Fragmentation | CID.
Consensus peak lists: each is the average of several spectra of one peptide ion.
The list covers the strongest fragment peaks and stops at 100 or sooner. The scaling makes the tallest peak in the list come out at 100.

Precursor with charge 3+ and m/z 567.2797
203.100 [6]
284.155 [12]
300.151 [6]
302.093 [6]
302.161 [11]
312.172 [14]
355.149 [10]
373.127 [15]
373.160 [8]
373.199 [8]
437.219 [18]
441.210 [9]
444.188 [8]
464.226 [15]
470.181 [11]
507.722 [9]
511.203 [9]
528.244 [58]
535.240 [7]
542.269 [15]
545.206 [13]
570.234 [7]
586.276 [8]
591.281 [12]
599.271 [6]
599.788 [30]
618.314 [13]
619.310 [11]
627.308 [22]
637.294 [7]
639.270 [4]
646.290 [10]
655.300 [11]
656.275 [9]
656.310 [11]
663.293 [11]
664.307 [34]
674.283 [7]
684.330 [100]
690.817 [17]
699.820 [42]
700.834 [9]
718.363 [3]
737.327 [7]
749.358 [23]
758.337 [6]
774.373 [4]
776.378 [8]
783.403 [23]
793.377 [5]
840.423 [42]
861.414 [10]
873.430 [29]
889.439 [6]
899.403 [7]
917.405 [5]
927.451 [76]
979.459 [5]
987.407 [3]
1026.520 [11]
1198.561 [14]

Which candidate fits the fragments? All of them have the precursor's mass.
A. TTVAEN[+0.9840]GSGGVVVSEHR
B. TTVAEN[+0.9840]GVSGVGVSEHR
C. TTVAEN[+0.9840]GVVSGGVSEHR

Chosen: B (TTVAEN[+0.9840]GVSGVGVSEHR). b and y ions matched: 15 for A, 21 for B and 18 for C.

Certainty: 0.99
Fragment annotation: 312.17 y2 | 441.21 y3 | 528.24 y4 | 627.31 y5 | 684.33 y6 | 783.40 y7 | 840.42 y8 | 927.45 y9 | 464.23 y9++ | 1026.52 y10 | 542.27 y11++ | 1198.56 y12 | 599.79 y12++ | 664.31 y13++ | 699.82 y14++ | 749.36 y15++ | 203.10 b2 | 302.16 b3 | 373.20 b4 | 674.28 b7 | 917.41 b10 | 511.20 y4-NH3 | 591.28 y12-NH3++ | 655.30 y13-H2O++ | 690.82 y14-H2O++ | 284.16 b3-H2O | 599.27 b6-H2O | 656.28 b7-H2O | 899.40 b10-H2O | 646.29 a7 | 300.15 int(VAE) | 302.09 int(EN[+0.9840]G) | 373.13 int(AEN[+0.9840]G) | 373.16 int(GVSE)